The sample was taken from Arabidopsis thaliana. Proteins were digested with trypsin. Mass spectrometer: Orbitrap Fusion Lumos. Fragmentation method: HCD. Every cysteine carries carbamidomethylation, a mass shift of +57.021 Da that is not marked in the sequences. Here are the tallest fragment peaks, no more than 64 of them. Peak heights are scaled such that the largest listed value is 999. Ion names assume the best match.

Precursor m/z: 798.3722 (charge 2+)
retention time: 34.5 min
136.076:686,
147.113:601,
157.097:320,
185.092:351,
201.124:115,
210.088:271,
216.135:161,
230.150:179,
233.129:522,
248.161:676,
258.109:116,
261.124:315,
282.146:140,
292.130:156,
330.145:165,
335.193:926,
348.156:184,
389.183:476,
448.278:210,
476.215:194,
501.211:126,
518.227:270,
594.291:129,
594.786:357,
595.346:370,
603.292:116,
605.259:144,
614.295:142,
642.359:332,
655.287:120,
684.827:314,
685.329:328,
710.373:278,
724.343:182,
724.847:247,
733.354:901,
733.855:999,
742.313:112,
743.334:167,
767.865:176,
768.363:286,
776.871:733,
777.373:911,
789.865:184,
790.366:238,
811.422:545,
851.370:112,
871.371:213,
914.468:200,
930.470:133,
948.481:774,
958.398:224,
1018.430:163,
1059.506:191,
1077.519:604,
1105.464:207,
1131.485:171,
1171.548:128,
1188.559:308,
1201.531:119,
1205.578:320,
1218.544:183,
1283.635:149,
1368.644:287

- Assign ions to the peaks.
    147.113 y1
  248.161 y2
  335.193 y3
  448.278 y4
  595.346 y5
  710.373 y6
  811.422 y7
  948.481 y8
  1077.519 y9
  1205.578 y10
  603.292 y10 2+
  1368.644 y11
  684.827 y11 2+
  733.354 y12 2+
  230.150 y2-H2O
  930.470 y8-H2O
  1059.506 y9-H2O
  1188.559 y10-NH3
  594.291 y10-H2O 2+
  594.786 y10-NH3 2+
  724.343 y12-H2O 2+
  724.847 y12-NH3 2+
  210.088 b2-H2O
  789.865 parent-NH3 2+
  201.124 internal LS
  233.129 internal PY-CO
  258.109 internal QE
  261.124 internal PY
  292.130 internal YQ
  389.183 internal PYQ
  501.211 internal HTDF
  518.227 internal PYQE
  655.287 internal PYQEH
  136.076 Imm-Y
  685.329 y11 2+ isotope
  733.855 y12 2+ isotope
  790.366 parent-NH3 2+ isotope

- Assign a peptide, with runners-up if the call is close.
    [Carbamyl]-SPYQEHTDFLSTK, 90%

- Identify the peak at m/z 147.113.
  The ion at m/z 147.113 is y1, corresponding to the last residue (K), charge 1+.

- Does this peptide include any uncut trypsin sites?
  Zero missed sites.